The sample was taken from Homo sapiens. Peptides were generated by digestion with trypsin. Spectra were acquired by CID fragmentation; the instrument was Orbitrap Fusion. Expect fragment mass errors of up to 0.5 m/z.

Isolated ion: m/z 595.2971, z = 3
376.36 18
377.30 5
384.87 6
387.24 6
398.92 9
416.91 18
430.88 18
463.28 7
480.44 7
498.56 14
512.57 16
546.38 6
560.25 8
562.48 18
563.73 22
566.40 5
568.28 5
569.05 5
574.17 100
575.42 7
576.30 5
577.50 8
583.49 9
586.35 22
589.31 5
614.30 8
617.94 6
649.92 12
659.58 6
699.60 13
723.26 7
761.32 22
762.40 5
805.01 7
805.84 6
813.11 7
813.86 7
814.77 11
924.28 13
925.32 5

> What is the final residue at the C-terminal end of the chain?
R (arginine).

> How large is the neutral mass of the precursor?
Take the m/z, subtract 1.00728, multiply what remains by 3, and you get 1782.869 Da.

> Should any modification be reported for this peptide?
Yes. Modification list: a TMT 6/10/11-plex tag on the N-terminus and oxidation on M3.

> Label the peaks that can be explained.
387.24	y(3) +PDR
614.30	y(5) +QV
761.32	y(6) +F
924.28	y(7) +Y
723.26	b(4)
430.88	b(5)²⁺ +H
512.57	b(6)²⁺ +Y
649.92	b(8)²⁺ +FQ
699.60	b(9)²⁺ +V
762.40	y(6) 13C
925.32	y(7) 13C

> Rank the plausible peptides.
1. [TMT6plex]-QAM[Oxidation]FHYFQVPDR - near certain

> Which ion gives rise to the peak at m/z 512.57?
The signal at m/z 512.57 is annotated b(6)²⁺: the first 6 residues (QAMFHY), charge 2+.

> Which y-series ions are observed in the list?
y3, y5, y6 and y7.

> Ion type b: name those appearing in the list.
b4, b5, b6, b8 and b9.